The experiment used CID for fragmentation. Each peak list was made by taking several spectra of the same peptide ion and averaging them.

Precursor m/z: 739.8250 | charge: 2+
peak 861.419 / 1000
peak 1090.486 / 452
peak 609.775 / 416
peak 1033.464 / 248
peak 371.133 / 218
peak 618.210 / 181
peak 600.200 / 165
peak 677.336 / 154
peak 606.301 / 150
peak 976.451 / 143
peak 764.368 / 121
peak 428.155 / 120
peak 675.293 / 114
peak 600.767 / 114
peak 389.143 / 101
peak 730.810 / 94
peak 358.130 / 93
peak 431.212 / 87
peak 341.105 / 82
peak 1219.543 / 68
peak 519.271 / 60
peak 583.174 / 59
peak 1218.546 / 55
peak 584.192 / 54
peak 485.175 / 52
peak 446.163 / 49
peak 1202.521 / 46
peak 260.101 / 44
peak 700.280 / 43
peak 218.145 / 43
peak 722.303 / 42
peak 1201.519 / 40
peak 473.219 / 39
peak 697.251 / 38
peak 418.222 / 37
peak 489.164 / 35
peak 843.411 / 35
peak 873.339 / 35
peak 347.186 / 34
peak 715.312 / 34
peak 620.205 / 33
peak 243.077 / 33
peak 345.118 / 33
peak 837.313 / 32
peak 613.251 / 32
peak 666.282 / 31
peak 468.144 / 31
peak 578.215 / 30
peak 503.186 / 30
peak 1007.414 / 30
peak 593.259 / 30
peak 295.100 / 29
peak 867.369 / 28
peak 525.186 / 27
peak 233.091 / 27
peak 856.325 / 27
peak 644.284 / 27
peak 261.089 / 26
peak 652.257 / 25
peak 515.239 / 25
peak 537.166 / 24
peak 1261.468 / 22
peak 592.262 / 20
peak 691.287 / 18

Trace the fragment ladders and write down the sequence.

A precursor at m/z 739.8250 with charge 2+ means a neutral mass of 1477.635 Da.

The y ions, taken from the C-terminus, build up from water plus a proton (19.018):
y2 218.145: +199.127 = a gap that fits A + K (order open)
y3 347.186: +129.041 = E
y4 418.222: +71.036 = A
y5 519.271: +101.049 = T
y6 606.301: +87.030 = S
y7 677.336: +71.035 = A
y8 764.368: +87.032 = S
y9 861.419: +97.051 = P
y10 976.451: +115.032 = D
y11 1033.464: +57.013 = G
y12 1090.486: +57.022 = G
y13 1218.546: +128.060 = Q
Last y ion to MH+: 260.10 = a gap that fits E + M, or P + Y (order open)

The b ions, taken from the N-terminus, build up from a proton (1.007):
b2 261.089: +260.082 = a gap that fits E + M (order open)
b3 389.143: +128.054 = Q
b4 446.163: +57.020 = G
b5 503.186: +57.023 = G
b6 618.210: +115.024 = D
b 873.339: +255.129 = an open gap

Reading, N- to C-terminus: [260.082 Da]QGGDPSASTAE[199.127 Da] (unresolved stretches are given as masses).

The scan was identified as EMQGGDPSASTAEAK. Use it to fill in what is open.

EM accounts for the 260.082 gap (calc. 260.083).
AK accounts for the 199.127 gap (calc. 199.132).
The whole peptide comes to 1477.635 Da, against 1477.635 measured.

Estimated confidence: near certain, 99%
Assigned peaks: 218.145 y2 | 233.091 a2 | 243.077 b2-H2O | 260.101 int. MQ | 261.089 b2 | 347.186 y3 | 358.130 int. QGGD | 371.133 b3-H2O | 389.143 b3 | 418.222 y4 | 428.155 b4-H2O | 431.212 y9 2+ | 446.163 b4 | 485.175 b5-H2O | 503.186 b5 | 515.239 int. PSASTA | 519.271 y5 | 600.200 b6-H2O | 600.767 y13-H2O 2+ | 606.301 y6 | 609.775 y13 2+ | 618.210 b6 | 666.282 y14-H2O 2+ | 675.293 y14 2+ | 677.336 y7 | 697.251 b7-H2O | 730.810 precursor-H2O 2+ | 764.368 y8 | 843.411 y9-H2O | 861.419 y9 | 873.339 b9 | 976.451 y10 | 1033.464 y11 | 1090.486 y12 | 1201.519 y13-NH3 | 1202.521 y13-NH3 iso1 | 1218.546 y13 | 1219.543 y13 iso1 | 1261.468 b13